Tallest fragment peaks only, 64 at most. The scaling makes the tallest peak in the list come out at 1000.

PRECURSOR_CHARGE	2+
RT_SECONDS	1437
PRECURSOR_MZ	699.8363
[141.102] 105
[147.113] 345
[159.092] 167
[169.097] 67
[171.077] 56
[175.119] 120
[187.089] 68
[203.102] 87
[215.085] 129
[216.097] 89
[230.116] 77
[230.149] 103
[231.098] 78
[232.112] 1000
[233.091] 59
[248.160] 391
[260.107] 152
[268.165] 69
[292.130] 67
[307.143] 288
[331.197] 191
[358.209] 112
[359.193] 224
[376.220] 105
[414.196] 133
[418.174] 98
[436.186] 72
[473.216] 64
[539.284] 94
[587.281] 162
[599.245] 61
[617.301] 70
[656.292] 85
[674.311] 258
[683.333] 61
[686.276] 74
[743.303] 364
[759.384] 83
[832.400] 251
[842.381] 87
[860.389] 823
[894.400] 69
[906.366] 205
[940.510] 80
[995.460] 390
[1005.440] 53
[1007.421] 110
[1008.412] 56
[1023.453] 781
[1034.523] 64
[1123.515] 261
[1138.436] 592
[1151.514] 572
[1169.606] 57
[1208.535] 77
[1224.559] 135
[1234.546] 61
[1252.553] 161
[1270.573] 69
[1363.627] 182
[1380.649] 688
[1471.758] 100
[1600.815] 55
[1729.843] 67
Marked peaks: 147.113 = y1; 159.092 = Imm-W; 203.102 = internal TE-CO; 230.116 = internal QT; 230.149 = y2-H2O; 231.098 = internal TE; 248.160 = y2; 292.130 = internal YQ; 358.209 = y3-H2O; 359.193 = y3-NH3; 376.220 = y3; 539.284 = y4; 587.281 = b5; 674.311 = b6; 832.400 = a7; 842.381 = b7-H2O; 860.389 = b7; 995.460 = a8; 1005.440 = b8-H2O; 1023.453 = b8; 1123.515 = y9-H2O; 1151.514 = b9; 1224.559 = y10-H2O; 1234.546 = b10-H2O; 1252.553 = b10
Top candidate: RTEAESWYQTK
Estimated confidence: 99%
Modifications: none | Chemical formula: C61H91N17O21 | Precursor mass error: +0.4 ppm | Bond coverage: 6 of 10 | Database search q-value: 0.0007 | Measured neutral mass: 1397.658 Da | Specificity: one end was not made by the enzyme | Order taken from the database: R1-E5

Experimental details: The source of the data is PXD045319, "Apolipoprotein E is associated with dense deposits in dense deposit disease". Sample from Homo sapiens. FFPE kidney sections; glomeruli laser-microdissected, heat-extracted in Tris/zwittergent, reduced (TCEP), alkylated, trypsin/LysC digested; nanoLC C18 80-min gradient, DDA on Orbitrap Exploris 480 or Q Exactive HF. Sample conditions: material: laser-microdissected glomeruli (FFPE kidney biopsy); clinical group: dense deposit disease. Proteolysis was carried out with trypsin.